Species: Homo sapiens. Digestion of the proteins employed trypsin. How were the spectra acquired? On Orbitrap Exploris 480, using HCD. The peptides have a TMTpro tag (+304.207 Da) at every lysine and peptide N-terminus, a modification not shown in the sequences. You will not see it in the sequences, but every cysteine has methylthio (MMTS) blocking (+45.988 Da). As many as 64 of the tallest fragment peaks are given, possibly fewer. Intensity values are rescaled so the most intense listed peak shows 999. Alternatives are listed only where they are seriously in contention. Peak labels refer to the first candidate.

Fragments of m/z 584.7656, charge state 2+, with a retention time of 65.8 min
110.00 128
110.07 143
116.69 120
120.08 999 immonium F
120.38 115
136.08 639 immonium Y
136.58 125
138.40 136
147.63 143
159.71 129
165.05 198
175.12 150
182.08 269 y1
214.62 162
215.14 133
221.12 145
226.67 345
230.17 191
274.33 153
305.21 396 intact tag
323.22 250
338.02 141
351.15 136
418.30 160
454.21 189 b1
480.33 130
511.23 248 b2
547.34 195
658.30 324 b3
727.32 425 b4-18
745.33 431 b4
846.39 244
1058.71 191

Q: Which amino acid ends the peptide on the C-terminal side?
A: Tyrosine, Y.

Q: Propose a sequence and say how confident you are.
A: CGFSELY
Conf.: 95%

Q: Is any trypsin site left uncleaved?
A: The peptide contains none.